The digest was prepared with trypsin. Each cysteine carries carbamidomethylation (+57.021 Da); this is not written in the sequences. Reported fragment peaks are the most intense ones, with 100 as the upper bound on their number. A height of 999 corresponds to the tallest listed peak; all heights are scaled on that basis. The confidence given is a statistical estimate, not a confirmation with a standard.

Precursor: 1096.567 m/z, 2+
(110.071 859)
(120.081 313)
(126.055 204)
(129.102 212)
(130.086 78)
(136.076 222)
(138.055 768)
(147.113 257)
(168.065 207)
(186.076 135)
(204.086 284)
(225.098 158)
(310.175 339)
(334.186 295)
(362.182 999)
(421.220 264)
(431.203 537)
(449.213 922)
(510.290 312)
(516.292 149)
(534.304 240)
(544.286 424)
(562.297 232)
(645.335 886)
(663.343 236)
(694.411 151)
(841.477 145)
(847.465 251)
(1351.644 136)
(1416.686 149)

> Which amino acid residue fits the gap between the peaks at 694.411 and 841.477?
Gap 147.066: phenylalanine (F), residue mass 147.068.

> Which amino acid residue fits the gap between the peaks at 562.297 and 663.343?
Measured gap 101.046 versus residue mass 101.048: a match to threonine (T).

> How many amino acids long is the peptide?
Residue count: 20.

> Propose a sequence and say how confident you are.
(-17.03)-QLHSLTLASSNTDFALSLYK
ID confidence: 0.99

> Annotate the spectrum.
110.071: immonium H
120.081: immonium F
129.102: y1-H2O
130.086: y1-NH3
136.076: immonium Y
147.113: y1
225.098: internal HS
310.175: y2
334.186: a3
362.182: b3
421.220: a4
431.203: b4-H2O
449.213: b4
510.290: y4
534.304: a5
544.286: b5-H2O
562.297: b5
645.335: b6-H2O
663.343: b6
694.411: y6
841.477: y7
847.465: b8
1351.644: b13
1416.686: y13

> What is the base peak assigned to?
The signal at m/z 362.182 corresponds to b3, namely the first 3 residues (QLH), charge 1+.

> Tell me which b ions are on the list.
b3, b4, b5, b6, b8 and b13.

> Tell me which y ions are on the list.
y1, y2, y4, y6, y7 and y13.